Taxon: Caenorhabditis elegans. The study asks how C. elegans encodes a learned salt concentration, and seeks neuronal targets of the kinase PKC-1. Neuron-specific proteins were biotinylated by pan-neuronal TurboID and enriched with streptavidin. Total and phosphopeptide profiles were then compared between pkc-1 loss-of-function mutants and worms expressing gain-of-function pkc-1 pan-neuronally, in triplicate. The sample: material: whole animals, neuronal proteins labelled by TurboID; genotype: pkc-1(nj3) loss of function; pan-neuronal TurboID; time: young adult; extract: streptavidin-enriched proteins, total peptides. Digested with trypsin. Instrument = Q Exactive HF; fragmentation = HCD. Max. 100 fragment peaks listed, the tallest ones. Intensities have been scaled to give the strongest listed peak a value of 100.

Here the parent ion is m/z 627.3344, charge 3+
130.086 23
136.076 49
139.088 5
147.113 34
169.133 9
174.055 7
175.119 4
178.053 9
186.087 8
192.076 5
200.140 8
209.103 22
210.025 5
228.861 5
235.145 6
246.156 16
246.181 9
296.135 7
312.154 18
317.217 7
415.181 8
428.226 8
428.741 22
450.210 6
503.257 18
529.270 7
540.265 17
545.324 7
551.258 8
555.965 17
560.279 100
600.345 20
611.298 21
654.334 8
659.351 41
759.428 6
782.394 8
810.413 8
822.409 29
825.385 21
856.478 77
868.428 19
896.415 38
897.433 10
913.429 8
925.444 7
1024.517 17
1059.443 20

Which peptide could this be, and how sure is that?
{"VDGRPGENAKPVDLDAVK": "high, 99%"}

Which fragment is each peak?
130.086 -> y1-NH3, 147.113 -> y1, 246.181 -> y2, 312.154 -> internal PVD, 317.217 -> y3, 415.181 -> internal DLDA, 428.226 -> b4, 428.741 -> y8^2, 540.265 -> internal PVDLD, 545.324 -> y5, 555.965 -> y16^3, 759.428 -> y7, 782.394 -> b15^2, 825.385 -> b8, 856.478 -> y8, 868.428 -> a9, 896.415 -> b9, 1024.517 -> b10